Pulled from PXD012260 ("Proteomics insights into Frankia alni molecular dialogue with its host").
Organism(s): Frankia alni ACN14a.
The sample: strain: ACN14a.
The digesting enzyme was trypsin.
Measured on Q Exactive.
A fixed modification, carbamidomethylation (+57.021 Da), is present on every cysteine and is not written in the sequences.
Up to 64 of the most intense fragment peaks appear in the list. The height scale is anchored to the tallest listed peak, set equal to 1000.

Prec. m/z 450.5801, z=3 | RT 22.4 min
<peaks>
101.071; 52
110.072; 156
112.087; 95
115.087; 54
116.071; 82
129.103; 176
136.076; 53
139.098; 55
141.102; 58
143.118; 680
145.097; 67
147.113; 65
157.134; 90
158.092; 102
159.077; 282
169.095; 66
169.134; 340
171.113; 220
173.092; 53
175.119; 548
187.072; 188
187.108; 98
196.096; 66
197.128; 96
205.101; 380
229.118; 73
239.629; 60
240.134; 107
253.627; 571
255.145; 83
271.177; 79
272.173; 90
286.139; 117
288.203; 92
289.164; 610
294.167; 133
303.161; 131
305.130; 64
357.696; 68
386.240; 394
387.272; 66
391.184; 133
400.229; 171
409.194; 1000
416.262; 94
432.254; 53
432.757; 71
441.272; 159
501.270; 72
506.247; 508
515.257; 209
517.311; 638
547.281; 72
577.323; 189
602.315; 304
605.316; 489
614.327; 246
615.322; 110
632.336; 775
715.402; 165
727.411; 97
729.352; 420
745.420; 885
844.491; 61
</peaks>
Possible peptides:
#1 RHDPVLDTQLR (confidence 99%)
Mods: none
Precursor mass error: -2.0 ppm
Backbone bonds with an ion: 9 of 10
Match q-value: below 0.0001
Order not shown by the fragments: R1-H2
What each peak is: 175.119 [y1+], 288.203 [y2+], 416.262 [y3+], 517.311 [y4+], 632.336 [y5+], 745.420 [y6+], 844.491 [y7+], 294.167 [b2+], 409.194 [b3+], 205.101 [b3++], 506.247 [b4+], 253.627 [b4++], 605.316 [b5+], 303.161 [b5++], 158.092 [y1-NH3+], 271.177 [y2-NH3+], 614.327 [y5-H2O+], 727.411 [y6-H2O+], 391.184 [b3-H2O+], 196.096 [b3-H2O++], 577.323 [a5+], 169.134 [int. PV-CO], 197.128 [int. PV], 229.118 [int. LD], 101.071 [Imm-Q], 110.072 [Imm-H], 112.087 [Imm-R-NH3]
Probably co-isolated: GLDVDQPR, 2+, precursor 450.23. Ions: 171.113 [b2+], 272.173 [y2+], 286.139 [b3+], 400.229 [y3+], 515.257 [y4+], 729.352 [y6+]